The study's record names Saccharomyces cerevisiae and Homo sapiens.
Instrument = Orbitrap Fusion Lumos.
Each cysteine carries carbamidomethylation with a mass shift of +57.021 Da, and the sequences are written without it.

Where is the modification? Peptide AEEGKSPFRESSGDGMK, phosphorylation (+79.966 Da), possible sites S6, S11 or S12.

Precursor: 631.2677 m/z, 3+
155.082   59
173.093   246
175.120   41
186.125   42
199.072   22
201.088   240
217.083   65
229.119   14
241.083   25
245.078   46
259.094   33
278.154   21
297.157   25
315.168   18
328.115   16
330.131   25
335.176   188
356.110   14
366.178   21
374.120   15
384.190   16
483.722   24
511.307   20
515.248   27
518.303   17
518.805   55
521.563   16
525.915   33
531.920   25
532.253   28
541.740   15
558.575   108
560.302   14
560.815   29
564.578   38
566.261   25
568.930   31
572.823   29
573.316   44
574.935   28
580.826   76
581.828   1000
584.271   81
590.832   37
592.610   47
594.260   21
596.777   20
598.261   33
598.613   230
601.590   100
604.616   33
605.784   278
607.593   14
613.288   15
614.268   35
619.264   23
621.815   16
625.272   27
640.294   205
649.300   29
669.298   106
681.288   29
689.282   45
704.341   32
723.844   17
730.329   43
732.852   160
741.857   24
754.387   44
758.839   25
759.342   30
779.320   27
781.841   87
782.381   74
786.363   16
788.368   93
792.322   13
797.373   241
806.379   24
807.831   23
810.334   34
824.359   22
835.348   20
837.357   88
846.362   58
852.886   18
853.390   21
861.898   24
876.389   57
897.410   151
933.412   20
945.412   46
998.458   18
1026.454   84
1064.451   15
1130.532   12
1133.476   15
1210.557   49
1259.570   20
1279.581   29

Localization to S6 is in line with y(11)^2+ at 605.784, y(8) at 810.334 and y(11) at 1210.557; localization to S11 is not. The ions y(11)^2+ at 605.784, y(8) at 810.334 and y(11) at 1210.557 fit S6 and not S12. Position of the modification: S6. Written out: AEEGKS[+79.9663]PFRESSGDGMK.

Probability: 99%
Peak annotations: 278.154 is y(2) | 335.176 is y(3) | 594.260 is y(6) | 681.288 is y(7) | 810.334 is y(8) | 483.722 is y(9)^2+ | 1210.557 is y(11) | 605.784 is y(11)^2+ | 689.282 is y(12)^2+ | 781.841 is y(14)^2+ | 521.563 is y(14)^3+ | 846.362 is y(15)^2+ | 564.578 is y(15)^3+ | 607.593 is y(16)^3+ | 201.088 is b(2) | 330.131 is b(3) | 515.248 is b(5) | 541.740 is b(9)^2+ | 807.831 is b(15)^2+ | 792.322 is y(8)-H2O | 596.777 is y(11)-H2O^2+ | 1279.581 is y(12)-H3PO4 | 640.294 is y(12)-H3PO4^2+ | 704.341 is y(13)-H3PO4^2+ | 732.852 is y(14)-H3PO4^2+ | 797.373 is y(15)-H3PO4^2+ | 837.357 is y(15)-H2O^2+ | 861.898 is y(16)-H3PO4^2+ | 584.271 is b(6)-H3PO4 | 730.329 is b(14)-H3PO4^2+ | 758.839 is b(15)-H3PO4^2+ | 824.359 is b(16)-H3PO4^2+ | 173.093 is a(2) | 598.613 is precursor-H3PO4^3+ | 625.272 is precursor-H2O^3+ | 186.125 is GK internal | 199.072 is ES-H2O internal | 217.083 is ES internal | 241.083 is EE-H2O internal | 259.094 is EE internal | 297.157 is EGK-H2O internal | 315.168 is EGK internal | 759.342 is b(15)-H3PO4^2+ isotope